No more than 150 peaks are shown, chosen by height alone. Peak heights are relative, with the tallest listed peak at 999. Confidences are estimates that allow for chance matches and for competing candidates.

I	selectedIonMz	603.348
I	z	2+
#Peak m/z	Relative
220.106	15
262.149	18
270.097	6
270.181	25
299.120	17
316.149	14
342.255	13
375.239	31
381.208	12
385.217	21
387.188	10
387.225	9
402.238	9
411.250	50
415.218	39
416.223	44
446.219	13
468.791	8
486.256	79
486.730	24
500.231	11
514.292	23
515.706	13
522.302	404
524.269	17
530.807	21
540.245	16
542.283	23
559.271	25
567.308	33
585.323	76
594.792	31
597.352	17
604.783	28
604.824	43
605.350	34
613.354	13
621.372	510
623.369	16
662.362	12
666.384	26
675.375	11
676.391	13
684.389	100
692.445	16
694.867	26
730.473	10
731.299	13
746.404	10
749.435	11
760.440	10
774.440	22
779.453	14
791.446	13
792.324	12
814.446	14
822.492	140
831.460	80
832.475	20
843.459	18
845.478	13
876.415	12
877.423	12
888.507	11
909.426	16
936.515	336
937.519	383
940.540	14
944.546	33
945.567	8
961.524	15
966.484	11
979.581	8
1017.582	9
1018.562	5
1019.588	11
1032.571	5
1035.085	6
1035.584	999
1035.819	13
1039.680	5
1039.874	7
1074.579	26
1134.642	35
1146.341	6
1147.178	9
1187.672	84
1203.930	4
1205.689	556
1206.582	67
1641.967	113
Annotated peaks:
262.149	y2 +SR
375.239	y3 +L
522.302	y4 +F
621.372	y5 +V
411.250	y6(2+) +K(+72.02)
936.515	y7 +D
1035.584	y8 +V
1134.642	y9 +V
270.181	b3 +AVV
585.323	b5 +DK(+72.02)
684.389	b6 +V
831.460	b7 +F
944.546	b8 +L
402.238	y6-H2O(2+)
1017.582	y8-H2O
1018.562	y8-NH3
567.308	b5-H2O
666.384	b6-H2O
1205.689	prec
316.149	int. DK(+72.02)
415.218	int. VDK(+72.02)
937.519	y7 13C
Sequence: AVVDK(+72.02)VFLSR
Match confidence: very likely, 90%
Elemental formula: C55H92N14O16
Theoretical neutral mass: 1204.6816 Da
Share of listed intensity explained: 72%
From protein: ATP-binding cassette sub-family D member 3 (Abcd3, P55096)
Residues: 57-66
Protein's organism: Mus musculus
Observed mass: 1204.681 Da

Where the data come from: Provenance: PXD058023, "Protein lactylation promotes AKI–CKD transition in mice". Sampled organism(s): Mus musculus. Sample conditions: material: kidney. The proteins had been digested by trypsin. Acquisition was done on timsTOF Pro. Note that fragments of known charge are reported as if singly charged.